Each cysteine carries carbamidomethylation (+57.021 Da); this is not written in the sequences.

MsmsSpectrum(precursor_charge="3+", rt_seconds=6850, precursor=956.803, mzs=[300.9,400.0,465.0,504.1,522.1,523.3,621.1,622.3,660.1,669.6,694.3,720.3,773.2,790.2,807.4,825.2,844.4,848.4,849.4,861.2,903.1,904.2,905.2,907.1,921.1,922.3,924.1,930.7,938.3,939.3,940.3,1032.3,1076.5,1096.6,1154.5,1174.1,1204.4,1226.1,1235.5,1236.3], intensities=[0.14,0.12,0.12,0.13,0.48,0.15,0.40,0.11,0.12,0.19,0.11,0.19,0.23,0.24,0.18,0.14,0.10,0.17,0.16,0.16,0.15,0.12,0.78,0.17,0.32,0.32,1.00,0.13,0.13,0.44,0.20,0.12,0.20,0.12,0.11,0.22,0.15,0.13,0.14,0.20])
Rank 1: DGQVYNIAFENGEKVQDLQVVGTCGK 99%
Calculated monoisotopic mass: 2867.3760 Da
Matched intensity: 43%
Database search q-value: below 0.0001
Species: Escherichia coli
Measured neutral mass: 2867.387 Da
Matched peaks: y4 465.0; y5 522.1; y6 621.1; y7 720.3; y8 848.4; y10 1076.5; y11 1204.4; y17 2+ 930.7; y20 2+ 1096.6; y22 2+ 1235.5; b3 300.9; b4 400.0; b7 790.2; b8 861.2; b21 2+ 1174.1; y5-H2O 504.1; y22-H2O 2+ 1226.1; b6-NH3 660.1; b7-NH3 773.2; y5 isotope 523.3

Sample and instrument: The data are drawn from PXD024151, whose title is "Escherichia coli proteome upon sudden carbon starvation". Sample species: Escherichia coli. The study compares the proteome of Escherichia coli in exponential growth in LB with cells that were suddenly shifted to carbon-free M9 salts for 4 hours. Each condition has two biological replicates, analysed label-free. Digestion: trypsin. The fragmentation method was CID, and the measurements were made on LTQ Orbitrap Elite. The fragment scans are low resolution (about ±0.5 m/z).